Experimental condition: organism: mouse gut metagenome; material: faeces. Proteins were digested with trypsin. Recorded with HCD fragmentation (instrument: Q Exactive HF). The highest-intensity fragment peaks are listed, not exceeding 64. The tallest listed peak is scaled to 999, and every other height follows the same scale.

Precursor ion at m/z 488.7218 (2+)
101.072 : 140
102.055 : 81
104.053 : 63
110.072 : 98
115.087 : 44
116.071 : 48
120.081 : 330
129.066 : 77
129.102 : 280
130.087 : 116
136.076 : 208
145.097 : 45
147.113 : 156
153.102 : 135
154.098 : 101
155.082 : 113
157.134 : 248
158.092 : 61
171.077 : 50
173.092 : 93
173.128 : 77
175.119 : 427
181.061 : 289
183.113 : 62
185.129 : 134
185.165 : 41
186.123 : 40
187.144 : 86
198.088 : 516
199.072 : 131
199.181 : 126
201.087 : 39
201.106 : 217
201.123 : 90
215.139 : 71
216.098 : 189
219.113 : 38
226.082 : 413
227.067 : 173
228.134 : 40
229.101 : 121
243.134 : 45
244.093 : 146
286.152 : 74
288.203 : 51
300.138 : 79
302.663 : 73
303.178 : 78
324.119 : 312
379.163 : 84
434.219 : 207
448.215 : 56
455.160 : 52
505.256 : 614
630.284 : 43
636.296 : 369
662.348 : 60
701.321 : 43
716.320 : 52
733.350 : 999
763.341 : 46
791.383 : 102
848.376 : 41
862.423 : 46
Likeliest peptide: QDPMAMQR, 99%
Modifications: none | Chemical formula: C38H65N13O13S2 | Mass error: +2.5 ppm | Bond coverage: 7 of 7 | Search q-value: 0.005 | Observed mass: 975.429 Da
Peak annotations:
101.072 : 140 a1
102.055 : 81 ?
104.053 : 63 imm M
110.072 : 98 ?
115.087 : 44 ?
116.071 : 48 ?
120.081 : 330 ?
129.066 : 77 ?
129.102 : 280 ?
130.087 : 116 ?
136.076 : 208 ?
145.097 : 45 ?
147.113 : 156 ?
153.102 : 135 ?
154.098 : 101 ?
155.082 : 113 ?
157.134 : 248 ?
158.092 : 61 y1-NH3
171.077 : 50 ?
173.092 : 93 ?
173.128 : 77 ?
175.119 : 427 y1
181.061 : 289 ?
183.113 : 62 ?
185.129 : 134 ?
185.165 : 41 ?
186.123 : 40 ?
187.144 : 86 ?
198.088 : 516 ?
199.072 : 131 ?
199.181 : 126 ?
201.087 : 39 ?
201.106 : 217 int. PM-CO
201.123 : 90 ?
215.139 : 71 ?
216.098 : 189 a2
219.113 : 38 ?
226.082 : 413 b2-H2O
227.067 : 173 b2-NH3
228.134 : 40 ?
229.101 : 121 int. PM
243.134 : 45 ?
244.093 : 146 b2
286.152 : 74 y2-NH3
288.203 : 51 ?
300.138 : 79 int. PMA
302.663 : 73 ?
303.178 : 78 y2
324.119 : 312 b3-NH3
379.163 : 84 ?
434.219 : 207 y3
448.215 : 56 ?
455.160 : 52 b4-NH3
505.256 : 614 y4
630.284 : 43 ?
636.296 : 369 y5
662.348 : 60 ?
701.321 : 43 ?
716.320 : 52 y6-NH3
733.350 : 999 y6
763.341 : 46 ?
791.383 : 102 ?
848.376 : 41 y7
862.423 : 46 ?